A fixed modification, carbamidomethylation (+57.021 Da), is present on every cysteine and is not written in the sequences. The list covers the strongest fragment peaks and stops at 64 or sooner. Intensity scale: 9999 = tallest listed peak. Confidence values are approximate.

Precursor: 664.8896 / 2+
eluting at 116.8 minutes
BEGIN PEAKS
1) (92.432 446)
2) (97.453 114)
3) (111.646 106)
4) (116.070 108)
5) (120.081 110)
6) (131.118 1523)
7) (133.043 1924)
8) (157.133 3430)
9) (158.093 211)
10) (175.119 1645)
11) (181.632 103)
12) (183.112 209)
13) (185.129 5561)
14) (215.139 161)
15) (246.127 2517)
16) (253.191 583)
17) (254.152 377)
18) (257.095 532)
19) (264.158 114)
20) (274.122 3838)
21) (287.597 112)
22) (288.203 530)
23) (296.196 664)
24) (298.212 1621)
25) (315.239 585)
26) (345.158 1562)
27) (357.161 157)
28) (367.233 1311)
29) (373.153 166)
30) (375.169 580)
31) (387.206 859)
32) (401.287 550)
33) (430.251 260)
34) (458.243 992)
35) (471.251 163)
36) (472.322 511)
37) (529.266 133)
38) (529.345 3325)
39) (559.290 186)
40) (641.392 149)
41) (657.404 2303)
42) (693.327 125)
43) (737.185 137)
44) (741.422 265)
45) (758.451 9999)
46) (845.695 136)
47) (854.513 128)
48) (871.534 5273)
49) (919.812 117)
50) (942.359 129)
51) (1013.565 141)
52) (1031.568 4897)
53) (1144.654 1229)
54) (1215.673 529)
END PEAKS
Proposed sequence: LALCITQGALLR (0.99)
Modifications: only the fixed ones | Precursor mass error: +0.0 ppm | Explained intensity: 86% | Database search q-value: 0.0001 | Neutral mass: 1327.765 Da
Fragment matches: 133.043: C(cam) immonium | 157.133: a2 | 158.093: y1-NH3 | 175.119: y1 | 185.129: b2 | 215.139: int IT | 246.127: int LC-CO | 274.122: int LC | 288.203: y2 | 298.212: b3 | 345.158: int ALC | 357.161: int CIT-H2O | 375.169: int CIT | 387.206: int LCI | 401.287: y3 | 430.251: a4 | 458.243: b4 | 472.322: y4 | 529.345: y5 | 657.404: y6 | 741.422: y7-NH3 | 758.451: y7 | 854.513: y8-NH3 | 871.534: y8 | 1031.568: y9 | 1144.654: y10

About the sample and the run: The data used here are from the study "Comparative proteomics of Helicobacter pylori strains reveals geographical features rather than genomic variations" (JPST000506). Experimental condition: organism: Helicobacter pylori. Protease used: trypsin.